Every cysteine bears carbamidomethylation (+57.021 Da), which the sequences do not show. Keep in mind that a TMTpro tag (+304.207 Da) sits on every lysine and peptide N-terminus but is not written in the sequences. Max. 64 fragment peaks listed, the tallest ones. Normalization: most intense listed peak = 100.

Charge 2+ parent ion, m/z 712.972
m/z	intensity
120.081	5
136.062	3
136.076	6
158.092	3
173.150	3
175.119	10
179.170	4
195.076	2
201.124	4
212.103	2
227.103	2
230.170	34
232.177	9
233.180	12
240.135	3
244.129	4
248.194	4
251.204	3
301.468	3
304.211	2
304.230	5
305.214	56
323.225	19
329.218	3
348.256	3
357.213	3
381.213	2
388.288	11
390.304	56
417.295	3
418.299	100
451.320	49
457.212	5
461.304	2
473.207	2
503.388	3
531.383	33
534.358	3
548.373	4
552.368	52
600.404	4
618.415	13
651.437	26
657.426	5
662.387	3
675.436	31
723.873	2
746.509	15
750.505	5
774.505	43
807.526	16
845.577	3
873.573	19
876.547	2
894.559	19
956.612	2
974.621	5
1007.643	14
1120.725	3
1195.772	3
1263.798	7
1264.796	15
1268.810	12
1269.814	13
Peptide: ILSGVVTK
How sure: confident, 99%
Modifications: only the fixed ones
Chemical formula: C53[13C]14H119N11[15N]4O17
Explained intensity: 72%
Backbone bonds with an ion: 7 of 7
Assigned peaks:
120.081	5	?
136.062	3	?
136.076	6	?
158.092	3	?
173.150	3	?
175.119	10	?
179.170	4	?
195.076	2	?
201.124	4	internal-LS
212.103	2	?
227.103	2	?
230.170	34	?
232.177	9	?
233.180	12	?
240.135	3	?
244.129	4	internal-SGV
248.194	4	?
251.204	3	?
301.468	3	?
304.211	2	?
304.230	5	?
305.214	56	tag ion
323.225	19	?
329.218	3	?
348.256	3	?
357.213	3	internal-LSGV
381.213	2	?
388.288	11	?
390.304	56	a1
417.295	3	?
418.299	100	b1
451.320	49	y1
457.212	5	?
461.304	2	?
473.207	2	?
503.388	3	a2
531.383	33	b2
534.358	3	y2-H2O
548.373	4	?
552.368	52	y2
600.404	4	b3-H2O
618.415	13	b3
651.437	26	y3
657.426	5	b4-H2O
662.387	3	?
675.436	31	b4
723.873	2	?
746.509	15	a5
750.505	5	y4
774.505	43	b5
807.526	16	y5
845.577	3	a6
873.573	19	b6
876.547	2	y6-H2O
894.559	19	y6
956.612	2	b7-H2O
974.621	5	b7
1007.643	14	y7
1120.725	3	?
1195.772	3	?
1263.798	7	?
1264.796	15	?
1268.810	12	?
1269.814	13	?

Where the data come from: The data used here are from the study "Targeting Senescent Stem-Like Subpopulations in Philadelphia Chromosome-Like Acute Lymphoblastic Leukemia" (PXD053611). organism=Mus musculus. Conditions of this sample: run type: fraction series; material: leukemia cells from xenograft; health: CRLF2-rearranged Ph-like B-cell acute lymphoblastic leukemia; treatment: ruxolitinib in vivo; extract: TiO2 phosphopeptide enrichment; mixed channels: ruxolitinib 0, 3, 7, 28, 56 days in two xenograft models; fraction: 20. Protein digestion was performed with trypsin. Which instrument and fragmentation? Q Exactive HF and HCD.